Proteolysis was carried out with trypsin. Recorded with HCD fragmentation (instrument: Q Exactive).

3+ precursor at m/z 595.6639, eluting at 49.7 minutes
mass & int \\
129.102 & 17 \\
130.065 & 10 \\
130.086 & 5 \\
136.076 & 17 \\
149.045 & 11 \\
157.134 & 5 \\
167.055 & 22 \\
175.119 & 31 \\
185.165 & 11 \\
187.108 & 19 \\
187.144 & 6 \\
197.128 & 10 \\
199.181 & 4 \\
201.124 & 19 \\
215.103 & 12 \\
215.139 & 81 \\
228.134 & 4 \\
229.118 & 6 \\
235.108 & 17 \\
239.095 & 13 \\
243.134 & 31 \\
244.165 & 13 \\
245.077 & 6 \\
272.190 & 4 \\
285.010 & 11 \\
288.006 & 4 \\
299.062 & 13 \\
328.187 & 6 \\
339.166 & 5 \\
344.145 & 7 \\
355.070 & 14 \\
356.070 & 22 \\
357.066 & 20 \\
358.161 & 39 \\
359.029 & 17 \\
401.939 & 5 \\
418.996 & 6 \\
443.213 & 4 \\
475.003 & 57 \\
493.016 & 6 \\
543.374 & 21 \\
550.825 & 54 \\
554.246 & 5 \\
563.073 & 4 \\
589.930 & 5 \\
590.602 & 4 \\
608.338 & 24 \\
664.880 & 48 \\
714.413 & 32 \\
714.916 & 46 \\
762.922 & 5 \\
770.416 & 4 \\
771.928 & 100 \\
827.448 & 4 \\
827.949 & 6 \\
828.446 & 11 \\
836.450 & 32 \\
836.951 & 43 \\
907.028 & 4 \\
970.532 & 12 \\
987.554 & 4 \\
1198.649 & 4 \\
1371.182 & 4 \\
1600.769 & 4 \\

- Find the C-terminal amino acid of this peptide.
  Arginine [R].

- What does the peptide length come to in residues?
  15 residues in total.

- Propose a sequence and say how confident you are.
  LEDVLDLTVEDVLRR
Assignment confidence: confident

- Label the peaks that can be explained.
  175.119 -> y1 | 543.374 -> y4 | 272.190 -> y4^2+ | 987.554 -> y8 | 550.825 -> y9^2+ | 608.338 -> y10^2+ | 664.880 -> y11^2+ | 714.413 -> y12^2+ | 771.928 -> y13^2+ | 836.450 -> y14^2+ | 243.134 -> b2 | 358.161 -> b3 | 770.416 -> y6-NH3 | 970.532 -> y8-NH3 | 1198.649 -> y10-NH3 | 762.922 -> y13-H2O^2+ | 827.448 -> y14-H2O^2+ | 215.139 -> a2 | 187.108 -> int. DV-CO | 201.124 -> int. TV | 215.103 -> int. DV | 229.118 -> int. LD | 245.077 -> int. ED | 328.187 -> int. DVL | 344.145 -> int. EDV | 443.213 -> int. DVLD | 714.916 -> y12^2+ isotope | 827.949 -> y14-H2O^2+ isotope | 828.446 -> y14-H2O^2+ 2nd isotope | 836.951 -> y14^2+ isotope

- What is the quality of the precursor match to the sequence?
  Referenced to the computed m/z of 595.6633, the error is +1.1 ppm.

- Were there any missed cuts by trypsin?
  1 (after R14).

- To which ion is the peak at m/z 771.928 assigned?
  Peak at m/z 771.928, assigned y13^2+: the last 13 residues (DVLDLTVEDVLRR), charge 2+.

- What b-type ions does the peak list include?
  b2 and b3.